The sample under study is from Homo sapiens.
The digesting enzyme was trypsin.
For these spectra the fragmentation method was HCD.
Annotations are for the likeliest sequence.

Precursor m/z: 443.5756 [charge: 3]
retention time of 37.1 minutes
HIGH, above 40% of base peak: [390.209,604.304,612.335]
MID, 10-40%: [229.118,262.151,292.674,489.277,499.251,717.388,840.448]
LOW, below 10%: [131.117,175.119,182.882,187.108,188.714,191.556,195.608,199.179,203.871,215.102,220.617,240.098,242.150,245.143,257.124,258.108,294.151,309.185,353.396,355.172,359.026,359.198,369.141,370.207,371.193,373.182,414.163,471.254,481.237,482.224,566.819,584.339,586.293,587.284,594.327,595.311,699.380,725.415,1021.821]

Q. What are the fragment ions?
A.
y_1	175.119
int(DV-CO)	187.108
y_3(2+)	195.608
int(DV)	215.102
int(LD)	229.118
int(QE-H2O)	240.098
b_2	242.150
y_4(2+)	245.143
int(QQ)	257.124
int(QE)	258.108
y_2	262.151
y_6(2+)	359.198
b_3	370.207
int(QEI)	371.193
y_3-NH3	373.182
y_3	390.209
y_8-H2O(2+)	471.254
b_4-H2O	481.237
b_4-NH3	482.224
y_4	489.277
b_4	499.251
a_5	584.339
y_5-H2O	586.293
b_5-H2O	594.327
b_5-NH3	595.311
y_5	604.304
b_5	612.335
y_6-H2O	699.380
y_6	717.388
b_6	725.415
b_7	840.448

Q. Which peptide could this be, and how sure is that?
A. {"LQQEILDVQSR": "confident"}